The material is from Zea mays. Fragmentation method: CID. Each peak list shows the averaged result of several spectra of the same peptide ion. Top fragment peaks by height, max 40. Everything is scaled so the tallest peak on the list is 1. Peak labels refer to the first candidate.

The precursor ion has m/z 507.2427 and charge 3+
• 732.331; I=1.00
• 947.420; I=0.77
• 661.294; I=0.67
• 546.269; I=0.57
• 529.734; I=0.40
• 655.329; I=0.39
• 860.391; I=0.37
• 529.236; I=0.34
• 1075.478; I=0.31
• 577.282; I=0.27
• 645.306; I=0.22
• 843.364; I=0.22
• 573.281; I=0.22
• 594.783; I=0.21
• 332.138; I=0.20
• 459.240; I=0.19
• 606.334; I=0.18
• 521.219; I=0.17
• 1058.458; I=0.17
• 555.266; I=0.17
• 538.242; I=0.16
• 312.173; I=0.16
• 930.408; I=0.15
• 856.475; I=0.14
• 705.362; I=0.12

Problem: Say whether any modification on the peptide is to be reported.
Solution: No.

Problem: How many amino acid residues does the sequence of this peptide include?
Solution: Length: 13 residues.

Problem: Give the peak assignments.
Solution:
| m/z | ion |
|---|---|
| 312.173 | y2 |
| 459.240 | y3 |
| 546.269 | y4 |
| 661.294 | y5 |
| 732.331 | y6 |
| 860.391 | y7 |
| 947.420 | y8 |
| 1075.478 | y9 |
| 538.242 | y9++ |
| 594.783 | y10++ |
| 645.306 | y11++ |
| 332.138 | b3 |
| 573.281 | b5 |
| 843.364 | y7-NH3 |
| 1058.458 | y9-NH3 |
| 529.734 | y9-NH3++ |
| 555.266 | b5-H2O |

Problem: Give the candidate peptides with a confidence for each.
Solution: TETLQSQADSFHR
ID confidence: 0.99

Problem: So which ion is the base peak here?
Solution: The ion observed at m/z 732.331 is y6. It represents the last 6 residues (ADSFHR), charge 1+.